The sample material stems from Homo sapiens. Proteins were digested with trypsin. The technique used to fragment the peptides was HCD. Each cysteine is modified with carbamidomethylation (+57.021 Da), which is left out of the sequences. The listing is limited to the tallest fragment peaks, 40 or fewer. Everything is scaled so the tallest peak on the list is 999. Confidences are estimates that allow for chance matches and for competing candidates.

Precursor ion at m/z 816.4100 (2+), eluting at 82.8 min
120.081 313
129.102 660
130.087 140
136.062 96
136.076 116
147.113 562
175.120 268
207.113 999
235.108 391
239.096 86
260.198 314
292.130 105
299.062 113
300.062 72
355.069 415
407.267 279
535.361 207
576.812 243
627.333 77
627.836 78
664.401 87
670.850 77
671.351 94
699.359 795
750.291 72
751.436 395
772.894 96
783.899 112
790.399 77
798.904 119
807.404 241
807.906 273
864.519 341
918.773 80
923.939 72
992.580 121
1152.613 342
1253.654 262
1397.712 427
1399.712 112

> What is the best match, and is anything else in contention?
SFGSTCQLSEKFIK (99%)

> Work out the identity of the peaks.
120.08 (Imm-F), 129.10 (y1-H2O), 130.09 (y1-NH3), 147.11 (y1), 207.11 (a2), 235.11 (b2), 260.20 (y2), 292.13 (b3), 407.27 (y3), 535.36 (y4), 576.81 (y9++), 627.33 (y10++), 627.84 (y10++ iso1), 664.40 (y5), 670.85 (y11++), 671.35 (y11++ iso1), 699.36 (y12++), 750.29 (b7-H2O), 751.44 (y6), 772.89 (y13++), 807.40 (p-H2O++), 807.91 (p-H2O++ iso1), 864.52 (y7), 992.58 (y8), 1152.61 (y9), 1253.65 (y10), 1397.71 (y12)

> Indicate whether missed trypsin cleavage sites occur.
Missed cleavages: 1; C-terminal to K11.

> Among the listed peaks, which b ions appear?
b2 and b3.